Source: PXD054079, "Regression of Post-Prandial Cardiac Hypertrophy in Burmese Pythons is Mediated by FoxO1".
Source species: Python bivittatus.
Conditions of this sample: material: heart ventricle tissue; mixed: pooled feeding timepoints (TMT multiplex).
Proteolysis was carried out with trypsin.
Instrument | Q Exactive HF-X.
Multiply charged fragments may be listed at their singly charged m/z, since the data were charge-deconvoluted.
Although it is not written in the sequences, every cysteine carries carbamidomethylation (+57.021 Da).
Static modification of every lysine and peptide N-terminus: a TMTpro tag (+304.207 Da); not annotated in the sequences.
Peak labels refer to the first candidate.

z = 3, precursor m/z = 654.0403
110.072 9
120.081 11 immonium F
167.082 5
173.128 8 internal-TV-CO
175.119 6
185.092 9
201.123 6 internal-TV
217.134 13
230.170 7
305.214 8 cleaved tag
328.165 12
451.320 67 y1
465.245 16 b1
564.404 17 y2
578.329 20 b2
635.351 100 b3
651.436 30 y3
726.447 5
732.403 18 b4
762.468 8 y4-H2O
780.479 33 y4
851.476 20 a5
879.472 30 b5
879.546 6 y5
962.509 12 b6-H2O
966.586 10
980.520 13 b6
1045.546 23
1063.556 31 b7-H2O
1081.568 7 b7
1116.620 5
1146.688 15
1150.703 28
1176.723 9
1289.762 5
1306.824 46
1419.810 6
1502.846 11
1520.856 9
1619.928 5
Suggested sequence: CLGPFTTVESLK
Confidence in the match: 99%
Could also be: none
Formula: C76[13C]14H148N16[15N]4O25S; Calculated mass: 1959.0996 Da; Bonds covered: 11 of 11; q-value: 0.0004; Measured neutral mass: 1959.099 Da; Residues whose order the peaks leave open: none